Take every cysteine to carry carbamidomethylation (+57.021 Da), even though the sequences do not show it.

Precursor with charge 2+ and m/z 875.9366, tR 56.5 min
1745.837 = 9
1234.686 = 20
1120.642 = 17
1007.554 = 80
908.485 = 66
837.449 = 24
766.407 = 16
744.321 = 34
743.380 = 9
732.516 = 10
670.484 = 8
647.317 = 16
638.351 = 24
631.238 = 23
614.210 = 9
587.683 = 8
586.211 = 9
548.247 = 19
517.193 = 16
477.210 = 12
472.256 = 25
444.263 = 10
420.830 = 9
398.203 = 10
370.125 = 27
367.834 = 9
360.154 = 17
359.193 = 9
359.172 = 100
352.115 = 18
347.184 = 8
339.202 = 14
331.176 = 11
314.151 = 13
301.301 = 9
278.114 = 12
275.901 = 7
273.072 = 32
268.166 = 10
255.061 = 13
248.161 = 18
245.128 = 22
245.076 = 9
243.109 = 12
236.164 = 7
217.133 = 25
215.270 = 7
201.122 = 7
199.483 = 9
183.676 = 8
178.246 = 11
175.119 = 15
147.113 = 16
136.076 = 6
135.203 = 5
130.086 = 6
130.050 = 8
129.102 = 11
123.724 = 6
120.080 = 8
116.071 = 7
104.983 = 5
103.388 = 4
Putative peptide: [+42.0106]-DDPFNIVAAQNYITK
Confidence in the match: 0.80
Competing matches: none found
Assigned peaks: immonium F (120.080) | y1-H2O (129.102) | a1 (130.050) | y1-NH3 (130.086) | immonium Y (136.076) | y1 (147.113) | int(PF-CO) (217.133) | int(QN) (243.109) | a2 (245.076) | int(PF) (245.128) | y2 (248.161) | b2-H2O (255.061) | b2 (273.072) | int(NY) (278.114) | b3-H2O (352.115) | int(PFN) (359.172) | int(DPF) (360.154) | b3 (370.125) | int(PFNI) (472.256) | int(AQNY) (477.210) | b4 (517.193) | b5-NH3 (614.210) | b5 (631.238) | y5 (638.351) | b6 (744.321) | y6 (766.407) | y7 (837.449) | y8 (908.485) | y9 (1007.554) | y10 (1120.642) | y11 (1234.686)

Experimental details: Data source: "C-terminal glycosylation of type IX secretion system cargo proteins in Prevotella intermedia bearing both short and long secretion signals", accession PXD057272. The sample was obtained from Prevotella intermedia ATCC 25611 = DSM 20706. Experimental condition: strain: ATCC 25611; medium: brain-heart infusion and tryptic soy broth with hemin, vitamin K and cysteine; time: 24 h growth. The proteins had been digested by trypsin. Acquired on Orbitrap Fusion Lumos.